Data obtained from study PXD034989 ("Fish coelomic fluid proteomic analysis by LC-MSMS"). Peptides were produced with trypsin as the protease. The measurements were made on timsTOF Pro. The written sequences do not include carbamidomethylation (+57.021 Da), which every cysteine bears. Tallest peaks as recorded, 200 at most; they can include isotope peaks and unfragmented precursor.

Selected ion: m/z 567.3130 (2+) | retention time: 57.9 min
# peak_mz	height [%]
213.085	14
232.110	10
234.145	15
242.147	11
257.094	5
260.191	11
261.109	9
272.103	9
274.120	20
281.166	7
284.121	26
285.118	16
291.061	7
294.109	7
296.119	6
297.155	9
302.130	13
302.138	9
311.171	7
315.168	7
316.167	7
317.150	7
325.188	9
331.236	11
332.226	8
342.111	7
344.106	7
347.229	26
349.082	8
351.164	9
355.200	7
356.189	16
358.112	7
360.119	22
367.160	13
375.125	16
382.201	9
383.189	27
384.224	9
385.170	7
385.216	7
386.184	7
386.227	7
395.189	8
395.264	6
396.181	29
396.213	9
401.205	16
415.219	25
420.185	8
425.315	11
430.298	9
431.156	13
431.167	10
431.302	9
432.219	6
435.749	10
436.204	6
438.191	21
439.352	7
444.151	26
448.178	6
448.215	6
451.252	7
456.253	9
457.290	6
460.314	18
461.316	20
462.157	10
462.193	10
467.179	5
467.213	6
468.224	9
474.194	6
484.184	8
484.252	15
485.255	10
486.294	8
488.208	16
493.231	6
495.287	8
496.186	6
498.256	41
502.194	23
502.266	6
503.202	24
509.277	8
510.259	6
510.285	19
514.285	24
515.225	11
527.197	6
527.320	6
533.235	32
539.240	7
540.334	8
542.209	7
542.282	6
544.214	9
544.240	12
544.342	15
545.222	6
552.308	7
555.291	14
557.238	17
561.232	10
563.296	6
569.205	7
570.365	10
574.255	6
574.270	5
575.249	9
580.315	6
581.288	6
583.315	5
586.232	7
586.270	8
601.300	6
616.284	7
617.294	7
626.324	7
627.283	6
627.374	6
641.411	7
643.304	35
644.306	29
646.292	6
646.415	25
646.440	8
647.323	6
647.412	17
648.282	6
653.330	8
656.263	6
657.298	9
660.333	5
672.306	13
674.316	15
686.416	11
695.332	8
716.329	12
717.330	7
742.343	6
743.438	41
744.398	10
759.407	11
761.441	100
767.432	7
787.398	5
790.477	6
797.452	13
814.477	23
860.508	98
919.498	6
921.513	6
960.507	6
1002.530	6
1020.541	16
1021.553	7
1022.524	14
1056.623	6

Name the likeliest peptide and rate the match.
ICVDSVLLSK
Certainty: 0.99
Close rivals: none

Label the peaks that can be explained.
234.145 (y2), 274.120 (b2), 347.229 (y3), 401.205 (internal-VDSV), 415.219 (internal-DSVL), 460.314 (y4), 502.266 (y9-NH3^2+), 557.238 (b5-H2O), 575.249 (b5), 646.415 (y6), 674.316 (b6), 743.438 (y7-H2O), 759.407 (a7), 761.441 (y7), 787.398 (b7), 860.508 (y8), 1002.530 (y9-H2O), 1020.541 (y9), 1021.553 (y9 M+1)

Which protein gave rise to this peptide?
Vitellogenin-like (LOC113039915, A0A6P6J1F7, Carassius auratus), residues 1206 to 1215 (other genes whose proteins hold it: 2).

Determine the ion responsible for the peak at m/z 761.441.
The peak at m/z 761.441 belongs to y7, i.e. the last 7 residues (DSVLLSK), charge 1+.